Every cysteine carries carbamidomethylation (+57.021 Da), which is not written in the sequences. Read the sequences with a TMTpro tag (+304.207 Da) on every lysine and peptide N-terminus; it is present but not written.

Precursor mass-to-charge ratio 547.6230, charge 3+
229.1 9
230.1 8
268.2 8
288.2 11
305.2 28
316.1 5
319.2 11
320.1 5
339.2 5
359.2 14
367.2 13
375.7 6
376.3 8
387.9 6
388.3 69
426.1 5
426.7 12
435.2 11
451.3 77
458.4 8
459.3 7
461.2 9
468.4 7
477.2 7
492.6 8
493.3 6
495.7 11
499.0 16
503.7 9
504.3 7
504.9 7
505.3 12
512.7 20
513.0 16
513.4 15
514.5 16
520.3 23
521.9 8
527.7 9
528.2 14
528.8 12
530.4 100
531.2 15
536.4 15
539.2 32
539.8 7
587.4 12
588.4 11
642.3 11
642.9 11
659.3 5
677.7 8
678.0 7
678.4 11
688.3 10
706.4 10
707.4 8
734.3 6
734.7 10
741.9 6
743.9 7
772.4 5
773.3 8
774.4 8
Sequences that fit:
1) GADASYNAEVALR 99%
Modified residues: only the fixed ones; Formula: C64[13C]7H114N18[15N]2O24; Precursor error: -1.1 ppm; Share of listed intensity explained: 27%; Bond coverage: 6 of 12; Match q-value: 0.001; Species: Streptomyces formicae; Neutral mass: 1639.847 Da
Fragment ions: 530.4 [b(3)-H2O]; 520.3 [a(3)]; 531.2 [b(3)-H2O isotope]; 359.2 [y(3)]; 587.4 [y(5)]; 435.2 [b(6)(2+)]; 288.2 [y(2)]; 706.4 [b(5)]; 688.3 [b(5)-H2O]; 527.7 [b(8)(2+)]; 458.4 [y(4)]; 468.4 [y(8)(2+)]; 772.4 [y(7)]

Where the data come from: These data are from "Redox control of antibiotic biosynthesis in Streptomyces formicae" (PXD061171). Organism(s): Streptomyces formicae. Sample conditions: material: whole-cell biomass; medium: SFM agar; time: 5 days growth. Enzyme used for proteolysis: trypsin. Spectra from Orbitrap Eclipse, fragmentation method CID. Low-resolution MS/MS; allow 0.5 m/z on fragment masses.